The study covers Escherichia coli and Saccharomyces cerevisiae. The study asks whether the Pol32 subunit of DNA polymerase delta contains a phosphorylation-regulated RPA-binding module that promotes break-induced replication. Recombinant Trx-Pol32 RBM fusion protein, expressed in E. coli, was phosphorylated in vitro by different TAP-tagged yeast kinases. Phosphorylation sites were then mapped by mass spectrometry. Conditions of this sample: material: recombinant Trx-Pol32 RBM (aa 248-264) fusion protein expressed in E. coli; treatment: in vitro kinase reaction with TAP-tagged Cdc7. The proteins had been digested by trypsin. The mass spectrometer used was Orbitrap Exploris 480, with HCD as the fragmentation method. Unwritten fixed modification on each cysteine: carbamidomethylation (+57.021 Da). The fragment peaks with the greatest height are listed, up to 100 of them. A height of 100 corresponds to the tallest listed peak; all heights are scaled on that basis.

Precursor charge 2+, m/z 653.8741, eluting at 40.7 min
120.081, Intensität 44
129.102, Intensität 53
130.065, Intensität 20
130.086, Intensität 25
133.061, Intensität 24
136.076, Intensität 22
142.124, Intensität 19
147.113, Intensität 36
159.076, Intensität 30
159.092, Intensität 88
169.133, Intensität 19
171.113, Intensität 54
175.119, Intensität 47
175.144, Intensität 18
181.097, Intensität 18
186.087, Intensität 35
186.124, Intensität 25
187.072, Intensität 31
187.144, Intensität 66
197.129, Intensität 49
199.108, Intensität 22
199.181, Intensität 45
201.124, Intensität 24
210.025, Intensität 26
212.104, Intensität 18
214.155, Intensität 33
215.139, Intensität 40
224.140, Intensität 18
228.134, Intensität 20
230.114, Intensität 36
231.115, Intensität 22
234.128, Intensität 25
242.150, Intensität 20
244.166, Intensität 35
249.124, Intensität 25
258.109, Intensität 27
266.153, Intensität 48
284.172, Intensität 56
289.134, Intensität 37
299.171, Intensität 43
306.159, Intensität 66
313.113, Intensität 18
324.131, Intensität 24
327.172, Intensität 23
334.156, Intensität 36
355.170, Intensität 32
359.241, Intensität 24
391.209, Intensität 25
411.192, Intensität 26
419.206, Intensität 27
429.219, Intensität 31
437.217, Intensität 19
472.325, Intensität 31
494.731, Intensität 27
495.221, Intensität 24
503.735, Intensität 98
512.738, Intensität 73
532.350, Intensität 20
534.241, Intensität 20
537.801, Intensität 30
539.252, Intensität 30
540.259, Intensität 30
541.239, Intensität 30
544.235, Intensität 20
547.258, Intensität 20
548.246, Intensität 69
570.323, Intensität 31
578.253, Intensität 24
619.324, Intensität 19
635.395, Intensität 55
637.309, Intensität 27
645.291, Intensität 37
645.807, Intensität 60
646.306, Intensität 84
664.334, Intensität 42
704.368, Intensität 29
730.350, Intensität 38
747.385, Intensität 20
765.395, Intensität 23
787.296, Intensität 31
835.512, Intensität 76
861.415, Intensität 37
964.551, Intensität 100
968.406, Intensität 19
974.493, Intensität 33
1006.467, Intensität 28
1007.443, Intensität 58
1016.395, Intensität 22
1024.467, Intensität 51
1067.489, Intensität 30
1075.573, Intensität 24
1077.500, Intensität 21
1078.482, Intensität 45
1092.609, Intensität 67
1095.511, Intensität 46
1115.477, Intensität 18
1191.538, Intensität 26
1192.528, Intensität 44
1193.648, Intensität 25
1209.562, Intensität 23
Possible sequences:
1. ITQESLYLALR (99%)
PTMs: none
Formula: C59H99N15O18
Theoretical neutral mass: 1305.7293 Da
Matched intensity: 19%
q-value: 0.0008
Source protein: Methionine aminopeptidase (map, P0AE20)
Protein positions: 128-138
Organism: Escherichia coli
Residues whose order the peaks leave open: S5-L6, A9-L10
Identified fragments: immonium Y at 136.076, y1 at 175.119, a2 at 187.144, b2-H2O at 197.129, b2 at 215.139, y3 at 359.241, y4 at 472.325, y9-H2O^2 at 537.801, y5 at 635.395, y7 at 835.512, y8 at 964.551, y9-NH3 at 1075.573, y9 at 1092.609, y10 at 1193.648